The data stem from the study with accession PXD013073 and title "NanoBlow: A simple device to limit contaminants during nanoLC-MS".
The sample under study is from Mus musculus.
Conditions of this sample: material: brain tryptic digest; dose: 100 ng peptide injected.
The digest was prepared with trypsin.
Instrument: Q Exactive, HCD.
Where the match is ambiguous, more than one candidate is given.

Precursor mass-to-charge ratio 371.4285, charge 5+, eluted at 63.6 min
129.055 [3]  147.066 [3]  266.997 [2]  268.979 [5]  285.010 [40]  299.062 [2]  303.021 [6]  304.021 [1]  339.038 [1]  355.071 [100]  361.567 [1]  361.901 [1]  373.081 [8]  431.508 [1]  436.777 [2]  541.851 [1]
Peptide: LQAAHLHPIAIFIRPR, probability 60%
Assigned peaks: 436.777 y7 2+, 541.851 y9 2+, 361.901 y9 3+ 13C, 361.567 y9 3+